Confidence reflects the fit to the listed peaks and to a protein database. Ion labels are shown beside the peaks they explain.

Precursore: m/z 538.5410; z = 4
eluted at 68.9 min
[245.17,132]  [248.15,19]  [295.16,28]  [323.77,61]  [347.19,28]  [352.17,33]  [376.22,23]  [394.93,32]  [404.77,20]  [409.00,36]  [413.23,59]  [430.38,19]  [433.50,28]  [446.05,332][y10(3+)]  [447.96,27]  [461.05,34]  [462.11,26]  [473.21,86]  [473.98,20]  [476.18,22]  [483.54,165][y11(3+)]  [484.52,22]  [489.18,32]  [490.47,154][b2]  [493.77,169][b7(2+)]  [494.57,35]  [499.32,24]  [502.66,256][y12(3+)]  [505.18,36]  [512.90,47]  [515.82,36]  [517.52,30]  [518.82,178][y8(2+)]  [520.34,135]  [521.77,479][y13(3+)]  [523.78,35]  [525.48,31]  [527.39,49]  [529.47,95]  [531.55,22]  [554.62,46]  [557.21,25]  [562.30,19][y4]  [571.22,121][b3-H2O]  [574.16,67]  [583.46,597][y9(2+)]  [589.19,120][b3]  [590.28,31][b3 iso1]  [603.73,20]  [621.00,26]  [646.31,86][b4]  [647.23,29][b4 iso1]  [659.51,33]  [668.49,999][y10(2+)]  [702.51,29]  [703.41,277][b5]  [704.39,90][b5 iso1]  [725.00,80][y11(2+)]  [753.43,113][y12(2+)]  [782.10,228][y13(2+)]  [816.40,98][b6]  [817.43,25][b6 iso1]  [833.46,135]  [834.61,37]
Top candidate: [+229.1629]-IFVGGIK[+42.0106]EDTEEHHLR
Estimated probability: 50%
Other possibilities: [+229.1629]-LFVGGIK[+42.0106]EDTEEHHLR 50%
The I/L forms fit the peaks equally well.

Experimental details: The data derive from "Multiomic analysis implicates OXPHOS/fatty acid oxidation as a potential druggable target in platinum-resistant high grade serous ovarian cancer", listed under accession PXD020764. Sample source (organism): Homo sapiens. Recorded for this sample: material: cells; health: high grade serous ovarian cancer; extract: acetyl-lysine peptide enrichment (acetylome); multiplexed conditions: cell line pairs (platinum-sensitive and resistant), carboplatin 8 h, 24 h or vehicle, plus bridge channel. The proteins had been digested by trypsin. The mass spectrometer used was Orbitrap Fusion, with CID as the fragmentation method. Fragment masses are of low resolution, good to about 0.5 m/z.